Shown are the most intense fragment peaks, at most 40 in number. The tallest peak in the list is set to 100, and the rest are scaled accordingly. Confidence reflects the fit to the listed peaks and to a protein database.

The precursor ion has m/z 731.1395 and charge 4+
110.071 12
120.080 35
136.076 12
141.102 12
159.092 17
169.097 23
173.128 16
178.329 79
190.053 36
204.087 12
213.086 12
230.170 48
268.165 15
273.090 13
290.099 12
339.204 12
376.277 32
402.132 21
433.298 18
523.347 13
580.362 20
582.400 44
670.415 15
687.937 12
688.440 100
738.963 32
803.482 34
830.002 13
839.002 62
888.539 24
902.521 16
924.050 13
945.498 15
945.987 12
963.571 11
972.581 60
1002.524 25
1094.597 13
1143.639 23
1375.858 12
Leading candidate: [Acetyl]-M[Oxidation]TEWETAAPAVAETPDIK[TMT6plex]LFGK[TMT6plex]
Probability correct: 0.99
Chemical formula: C127[13C]8H211N27[15N]2O40S; Calculated monoisotopic mass: 2920.5298 Da; Mass error: -0.3 ppm; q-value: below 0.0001; From protein: Small ribosomal subunit protein uS7 (RPS5, P46782); Location: 1-22; Organism: Homo sapiens; Neutral mass: 2920.529 Da; Stretches of unproven order: T2-A8, P15-D16, I17-L19
Labelled peaks: 120.08 immonium F | 141.10 AP-CO internal | 159.09 immonium W | 169.10 AP internal | 190.05 b1 | 213.09 PD internal | 230.17 tag ion | 268.17 PAV internal | 273.09 b2-H2O | 339.20 APAV internal | 376.28 y1 | 402.13 b3-H2O | 433.30 y2 | 580.36 y3 | 582.40 y6²⁺ | 688.44 y8²⁺ | 738.96 y9²⁺ | 803.48 y10²⁺ | 830.00 y11-H2O²⁺ | 839.00 y11²⁺ | 888.54 y12²⁺ | 924.05 y13²⁺ | 963.57 y14-H2O²⁺ | 972.58 y14²⁺ | 1375.86 y8

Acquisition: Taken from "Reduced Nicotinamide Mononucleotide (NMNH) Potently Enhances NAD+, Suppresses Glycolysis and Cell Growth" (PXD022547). Sample source (organism): Homo sapiens. Experimental condition: material: cultured cells. Enzyme: trypsin. Note that the data were acquired on Orbitrap Fusion Lumos with HCD fragmentation.